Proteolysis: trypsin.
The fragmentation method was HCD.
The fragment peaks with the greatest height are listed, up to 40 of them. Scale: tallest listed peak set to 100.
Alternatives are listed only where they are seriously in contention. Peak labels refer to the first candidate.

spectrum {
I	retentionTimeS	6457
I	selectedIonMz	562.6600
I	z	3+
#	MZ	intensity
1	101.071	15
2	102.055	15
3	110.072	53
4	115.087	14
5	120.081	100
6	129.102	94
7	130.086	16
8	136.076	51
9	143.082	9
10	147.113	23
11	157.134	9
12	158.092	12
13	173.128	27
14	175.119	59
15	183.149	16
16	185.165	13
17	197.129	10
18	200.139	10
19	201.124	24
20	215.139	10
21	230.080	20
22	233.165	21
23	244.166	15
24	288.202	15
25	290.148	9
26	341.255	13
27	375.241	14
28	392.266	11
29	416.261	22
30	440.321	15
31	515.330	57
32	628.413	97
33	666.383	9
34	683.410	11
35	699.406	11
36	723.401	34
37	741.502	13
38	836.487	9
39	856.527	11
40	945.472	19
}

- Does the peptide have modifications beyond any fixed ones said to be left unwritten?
  Modified: yes (oxidation on M7).

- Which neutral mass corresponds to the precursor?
  Subtract 1.00728 from the m/z and multiply the result by 3: 1684.958 Da.

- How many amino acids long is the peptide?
  14 residues.

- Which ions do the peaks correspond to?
  175.119 -> y1 | 288.202 -> y2 | 416.261 -> y3 | 515.330 -> y4 | 628.413 -> y5 | 741.502 -> y6 | 856.527 -> y7 | 341.255 -> b3 | 440.321 -> b4 | 683.410 -> b6 | 945.472 -> b8 | 158.092 -> y1-NH3 | 666.383 -> b6-NH3 | 101.071 -> imm. Q | 102.055 -> imm. E

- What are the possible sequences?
  KLVVENM[+15.9949]DILVQIR
Est. probability: 99%

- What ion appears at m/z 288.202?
  You are looking at y2 at m/z 288.202, which corresponds to the last 2 residues (IR), charge 1+.